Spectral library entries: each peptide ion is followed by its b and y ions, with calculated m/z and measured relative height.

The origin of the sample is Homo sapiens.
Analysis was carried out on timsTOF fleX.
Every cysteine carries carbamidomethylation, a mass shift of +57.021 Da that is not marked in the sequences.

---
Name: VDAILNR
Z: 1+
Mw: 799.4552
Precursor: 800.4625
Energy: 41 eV
peaks:
  - [286.140, 34, "b(3)"]
  - [289.162, 24, "y(2)"]
  - [399.224, 29, "b(4)"]
  - [512.308, 36, "b(5)"]
  - [586.367, 100, "y(5)"]
  - [701.394, 14, "y(6)"]

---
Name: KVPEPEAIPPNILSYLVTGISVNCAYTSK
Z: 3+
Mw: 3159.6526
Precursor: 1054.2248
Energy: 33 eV
peaks:
  - [335.193, 40, "y(3)"]
  - [454.266, 100, "b(4)"]
  - [498.256, 33, "y(4)"]
  - [843.367, 31, "y(7)"]
  - [931.027, 40, "b(17)^2"]
  - [981.551, 35, "b(18)^2"]
  - [1010.062, 21, "b(19)^2"]
  - [1029.467, 61, "y(9)"]
  - [1058.588, 95, "b(10)"]
  - [1066.604, 42, "b(20)^2"]
  - [1110.120, 34, "b(21)^2"]
  - [1142.551, 17, "y(10)"]
  - [1199.573, 18, "y(11)"]
  - [1300.620, 37, "y(12)"]
  - [1399.689, 40, "y(13)"]
  - [1413.741, 21, "b(26)^2"]

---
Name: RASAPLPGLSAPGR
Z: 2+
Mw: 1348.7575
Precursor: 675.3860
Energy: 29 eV
peaks:
  - [386.215, 27, "b(4)"]
  - [483.267, 71, "b(5)"]
  - [750.426, 78, "b(8)"]
  - [754.421, 27, "y(8)"]
  - [950.542, 51, "b(10)"]
  - [1021.579, 56, "b(11)"]
  - [1122.627, 100, "y(12)"]
  - [1193.664, 24, "y(13)"]

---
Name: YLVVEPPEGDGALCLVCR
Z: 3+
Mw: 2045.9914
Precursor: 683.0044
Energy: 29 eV
peaks:
  - [376.223, 80, "b(3)"]
  - [410.712, 100, "y(6)^2"]
  - [475.292, 52, "b(4)"]
  - [547.302, 75, "y(4)"]
  - [604.334, 47, "b(5)"]
  - [707.333, 68, "y(5)"]
  - [1120.524, 28, "y(10)"]

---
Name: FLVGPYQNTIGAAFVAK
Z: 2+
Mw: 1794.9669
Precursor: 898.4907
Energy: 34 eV
peaks:
  - [317.218, 91, "y(3)"]
  - [417.250, 98, "b(4)"]
  - [514.302, 100, "b(5)"]
  - [663.382, 100, "y(7)"]
  - [776.466, 72, "y(8)"]
  - [991.557, 94, "y(10)"]
  - [1119.616, 36, "y(11)"]
  - [1133.599, 40, "b(10)"]
  - [1379.732, 58, "y(13)"]

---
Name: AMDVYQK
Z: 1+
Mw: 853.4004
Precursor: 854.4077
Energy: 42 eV
peaks:
  - [275.171, 47, "y(2)"]
  - [318.112, 63, "b(3)"]
  - [417.180, 50, "b(4)"]
  - [438.235, 87, "y(3)"]
  - [537.303, 100, "y(4)"]
  - [580.244, 25, "b(5)"]
  - [652.330, 66, "y(5)"]
  - [708.302, 73, "b(6)"]
  - [783.371, 37, "y(6)"]

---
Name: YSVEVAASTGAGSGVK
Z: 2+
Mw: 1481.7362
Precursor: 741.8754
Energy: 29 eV
peaks:
  - [578.282, 70, "b(5)"]
  - [763.394, 63, "y(9)"]
  - [834.432, 100, "y(10)"]
  - [905.469, 78, "y(11)"]
  - [1004.537, 40, "y(12)"]
  - [1133.580, 93, "y(13)"]

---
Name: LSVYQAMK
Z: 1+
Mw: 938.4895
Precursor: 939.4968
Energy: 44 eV
peaks:
  - [349.190, 76, "y(3)"]
  - [477.249, 100, "y(4)"]
  - [591.314, 84, "b(5)"]
  - [640.312, 95, "y(5)"]
  - [662.351, 88, "b(6)"]
  - [739.381, 71, "y(6)"]
  - [793.391, 59, "b(7)"]

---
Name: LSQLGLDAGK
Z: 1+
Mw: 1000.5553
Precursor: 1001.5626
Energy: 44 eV
peaks:
  - [673.388, 100, "y(7)"]
  - [727.398, 89, "b(7)"]
  - [798.436, 72, "b(8)"]
  - [801.446, 95, "y(8)"]
  - [855.457, 28, "b(9)"]

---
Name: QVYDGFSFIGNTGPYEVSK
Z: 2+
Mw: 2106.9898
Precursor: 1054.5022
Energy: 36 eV
peaks:
  - [333.213, 100, "y(3)"]
  - [462.256, 92, "y(4)"]
  - [506.225, 57, "b(4)"]
  - [710.314, 71, "b(6)"]
  - [722.372, 43, "y(6)"]
  - [797.346, 86, "b(7)"]
  - [944.415, 72, "b(8)"]
  - [994.484, 40, "y(9)"]
  - [1051.505, 69, "y(10)"]
  - [1057.499, 32, "b(9)"]
  - [1228.563, 29, "b(11)"]

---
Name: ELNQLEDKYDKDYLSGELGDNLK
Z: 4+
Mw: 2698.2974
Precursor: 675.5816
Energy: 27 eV
peaks:
  - [330.190, 46, "y(6)^2"]
  - [357.177, 25, "b(3)"]
  - [374.240, 9, "y(3)"]
  - [423.222, 37, "y(8)^2"]
  - [489.267, 20, "y(4)"]
  - [546.288, 100, "y(5)"]
  - [659.372, 32, "y(6)"]
  - [662.325, 34, "y(12)^2"]
  - [788.415, 30, "y(7)"]
  - [845.436, 9, "y(8)"]
  - [865.418, 27, "y(15)^2"]
  - [927.941, 27, "b(15)^2"]
  - [932.468, 23, "y(9)"]
  - [956.452, 41, "b(16)^2"]
  - [1020.973, 29, "b(17)^2"]
  - [1045.552, 17, "y(10)"]